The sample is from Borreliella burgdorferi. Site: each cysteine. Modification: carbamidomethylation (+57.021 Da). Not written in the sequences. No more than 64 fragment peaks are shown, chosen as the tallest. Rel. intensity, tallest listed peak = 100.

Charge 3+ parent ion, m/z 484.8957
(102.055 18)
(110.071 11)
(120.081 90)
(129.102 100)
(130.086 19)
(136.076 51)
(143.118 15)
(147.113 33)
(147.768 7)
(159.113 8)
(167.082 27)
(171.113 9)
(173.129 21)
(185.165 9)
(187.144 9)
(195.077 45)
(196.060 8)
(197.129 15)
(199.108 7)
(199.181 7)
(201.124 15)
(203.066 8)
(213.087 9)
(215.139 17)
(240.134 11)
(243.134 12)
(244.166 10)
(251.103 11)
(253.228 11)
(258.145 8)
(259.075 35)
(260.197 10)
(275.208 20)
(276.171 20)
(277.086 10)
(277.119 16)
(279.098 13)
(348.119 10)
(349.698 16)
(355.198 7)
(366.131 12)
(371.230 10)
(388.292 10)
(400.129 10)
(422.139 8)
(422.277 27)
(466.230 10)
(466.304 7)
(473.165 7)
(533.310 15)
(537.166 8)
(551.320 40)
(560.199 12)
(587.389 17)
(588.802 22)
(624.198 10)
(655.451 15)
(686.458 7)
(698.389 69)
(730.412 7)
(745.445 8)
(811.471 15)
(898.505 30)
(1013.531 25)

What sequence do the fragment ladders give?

The precursor's neutral mass is 1451.665 Da, given m/z 484.8957 and charge 3+.

y series, C-terminal end first, starting from the mass of water plus a proton (19.018):
y1 147.113: +128.095 = K
y2 275.208: +128.095 = K
y3 422.277: +147.069 = F
y4 551.320: +129.043 = E
y5 698.389: +147.069 = F
y6 811.471: +113.082 = L/I
y7 898.505: +87.034 = S
y8 1013.531: +115.026 = D
Step from the last y ion to MH+: 439.14 = a gap (residues unknown)

From these steps alone: <gap 439.14>DSLFEFKK. L = Leu or Ile.

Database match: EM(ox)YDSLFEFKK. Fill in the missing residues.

- EM(ox)Y: calculated 439.141, observed 439.14
Calculated mass 1451.664 Da; observed 1451.665 Da.

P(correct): 99%
Matched peaks:
102.055 → a1
120.081 → immonium F
129.102 → y1-18
130.086 → y1-17
136.076 → immonium Y
147.113 → y1
173.129 → internal-SL-28
201.124 → internal-SL
203.066 → internal-DS
213.087 → b2-64
251.103 → internal-YD-28
259.075 → b2-18
275.208 → y2
276.171 → internal-FK
277.086 → b2
277.119 → internal-FE
279.098 → internal-YD
348.119 → internal-YDS-18
349.698 → y5^2
366.131 → internal-YDS
422.139 → b3-18
422.277 → y3
533.310 → y4-18
537.166 → b4-18
551.320 → y4
588.802 → y9^2
624.198 → b5-18
698.389 → y5
811.471 → y6
898.505 → y7
1013.531 → y8